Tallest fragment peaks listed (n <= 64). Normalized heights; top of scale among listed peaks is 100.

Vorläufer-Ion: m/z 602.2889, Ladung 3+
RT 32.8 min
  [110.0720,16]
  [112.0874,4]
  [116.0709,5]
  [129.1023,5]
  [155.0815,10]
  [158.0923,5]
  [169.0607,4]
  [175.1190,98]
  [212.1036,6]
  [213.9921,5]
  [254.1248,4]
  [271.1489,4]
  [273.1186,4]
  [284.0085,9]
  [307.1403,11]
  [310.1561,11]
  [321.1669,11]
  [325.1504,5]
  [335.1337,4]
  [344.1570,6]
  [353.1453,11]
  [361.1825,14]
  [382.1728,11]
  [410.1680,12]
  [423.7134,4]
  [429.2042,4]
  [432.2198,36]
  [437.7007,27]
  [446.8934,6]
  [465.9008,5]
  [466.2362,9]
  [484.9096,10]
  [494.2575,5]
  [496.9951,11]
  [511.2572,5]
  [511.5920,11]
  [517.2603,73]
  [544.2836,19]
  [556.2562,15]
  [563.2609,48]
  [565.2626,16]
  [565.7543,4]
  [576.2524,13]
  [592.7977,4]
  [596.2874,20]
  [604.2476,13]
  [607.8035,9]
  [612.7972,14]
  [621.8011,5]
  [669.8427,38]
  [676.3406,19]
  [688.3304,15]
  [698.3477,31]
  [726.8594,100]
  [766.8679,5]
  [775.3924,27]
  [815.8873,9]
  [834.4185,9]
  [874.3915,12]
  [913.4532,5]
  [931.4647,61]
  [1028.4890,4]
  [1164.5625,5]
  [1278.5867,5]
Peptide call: [Gln->pyro-Glu]-QGSPGGHNRPGTLMAADR (prob. 0.99)
Modifications: cyclisation to pyroglutamate on the N-terminus; Calculated mass: 1803.8435 Da; Bonds covered: 14 of 17; From protein: G protein pathway suppressor 2 (GPS2, Q13227); Position in protein: 132-149; Organism: Homo sapiens; Neutral mass: 1803.845 Da; Residues whose order the peaks leave open: Q1-G2, G11-T12, A16-D17
Assignments: {"110.07": "immonium H", "112.09": "immonium R-NH3", "155.08": "int PG", "158.09": "y1-NH3", "169.06": "b2", "175.12": "y1", "212.10": "int PGG", "271.15": "int NR", "273.12": "y2-NH3", "325.15": "a4", "335.13": "b4-H2O", "344.16": "y3-NH3", "353.15": "b4", "361.18": "y3", "382.17": "a5", "410.17": "b5", "432.22": "y4", "437.70": "b9^2", "466.24": "y9^2", "517.26": "y15^3", "544.28": "y10^2", "556.26": "b12-H2O^2", "563.26": "y5", "565.26": "b12^2", "576.25": "a7", "592.80": "y11-NH3^2", "596.29": "precursor-H2O^3", "604.25": "b7", "612.80": "b13-H2O^2", "621.80": "b13^2", "669.84": "y12^2", "676.34": "y6", "698.35": "y13^2", "726.86": "y14^2", "766.87": "y15-NH3^2", "775.39": "y15^2", "834.42": "y8", "874.39": "b9", "913.45": "y9-H2O", "931.46": "y9"}

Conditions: The origin of the sample is Homo sapiens. Acquired with HCD fragmentation.